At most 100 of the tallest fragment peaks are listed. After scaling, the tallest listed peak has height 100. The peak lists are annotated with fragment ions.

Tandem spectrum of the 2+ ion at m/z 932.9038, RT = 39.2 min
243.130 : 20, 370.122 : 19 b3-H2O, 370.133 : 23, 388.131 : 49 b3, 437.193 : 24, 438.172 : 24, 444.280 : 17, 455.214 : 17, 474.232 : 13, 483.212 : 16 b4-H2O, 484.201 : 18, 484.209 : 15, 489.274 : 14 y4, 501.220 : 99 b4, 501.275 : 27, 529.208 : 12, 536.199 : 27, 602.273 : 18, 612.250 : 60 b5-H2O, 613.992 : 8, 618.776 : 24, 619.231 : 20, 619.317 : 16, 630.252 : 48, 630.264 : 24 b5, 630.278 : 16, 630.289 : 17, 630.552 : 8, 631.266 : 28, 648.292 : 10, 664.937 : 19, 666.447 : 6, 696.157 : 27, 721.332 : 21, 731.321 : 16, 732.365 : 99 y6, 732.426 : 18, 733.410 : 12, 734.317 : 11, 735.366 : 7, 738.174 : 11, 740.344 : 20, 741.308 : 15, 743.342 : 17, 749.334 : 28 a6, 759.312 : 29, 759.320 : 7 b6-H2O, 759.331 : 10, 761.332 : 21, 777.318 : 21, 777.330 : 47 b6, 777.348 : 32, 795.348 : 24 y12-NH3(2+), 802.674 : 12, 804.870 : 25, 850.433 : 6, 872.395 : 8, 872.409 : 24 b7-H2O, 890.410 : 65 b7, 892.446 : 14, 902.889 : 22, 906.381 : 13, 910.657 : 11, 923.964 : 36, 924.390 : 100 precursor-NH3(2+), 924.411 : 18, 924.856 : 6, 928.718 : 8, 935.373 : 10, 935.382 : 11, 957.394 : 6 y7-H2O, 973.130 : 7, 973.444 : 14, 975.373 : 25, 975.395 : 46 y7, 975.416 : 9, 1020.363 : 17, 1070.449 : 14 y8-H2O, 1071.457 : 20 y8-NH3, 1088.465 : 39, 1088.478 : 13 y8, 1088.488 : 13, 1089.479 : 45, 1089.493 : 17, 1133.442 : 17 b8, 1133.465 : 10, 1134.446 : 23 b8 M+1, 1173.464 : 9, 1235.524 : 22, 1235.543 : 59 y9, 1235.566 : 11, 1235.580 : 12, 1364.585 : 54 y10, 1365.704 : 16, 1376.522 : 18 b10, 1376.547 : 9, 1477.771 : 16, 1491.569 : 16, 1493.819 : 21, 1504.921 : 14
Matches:
#1 EEEIEFLY[Phospho]NENTVR (prob. 0.99)
Chemical formula: C78H118N19O32P
Mass error: +0.1 ppm
Matched intensity: 42%
Bonds covered: 7 of 13
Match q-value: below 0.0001
Measured neutral mass: 1863.793 Da
Order taken from the database: N9-E10, N11-R14

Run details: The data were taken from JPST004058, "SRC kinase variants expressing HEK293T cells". Derived from Homo sapiens. Experimental condition: strain: HEK293T; material: cell lysate; extract: TiO2 phosphopeptide enrichment. The digestion used trypsin.